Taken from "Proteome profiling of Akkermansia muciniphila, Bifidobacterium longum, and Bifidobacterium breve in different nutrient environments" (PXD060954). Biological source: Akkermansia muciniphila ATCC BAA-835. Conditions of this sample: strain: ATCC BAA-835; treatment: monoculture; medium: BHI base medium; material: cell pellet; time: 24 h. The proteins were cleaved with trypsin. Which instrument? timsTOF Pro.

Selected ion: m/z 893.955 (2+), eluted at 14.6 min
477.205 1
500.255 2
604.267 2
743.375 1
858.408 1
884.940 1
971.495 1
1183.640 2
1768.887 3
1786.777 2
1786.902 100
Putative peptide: FDGNAVVIIDKDNNPR
Confidence: 90%
Mods: none
Molecular formula: C77H123N23O26
Intensity explained: 95%
Cleavages seen: 5 of 15
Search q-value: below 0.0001
Stretches of unproven order: F1-V6, V7-I8, K11-D12, N13-R16
Assigned peaks:
477.205 1 [?]
500.255 2 [y4]
604.267 2 [b6]
743.375 1 [y6]
858.408 1 [y7]
884.940 1 [precursor-H2O²⁺]
971.495 1 [y8]
1183.640 2 [y10]
1768.887 3 [?]
1786.777 2 [?]
1786.902 100 [precursor]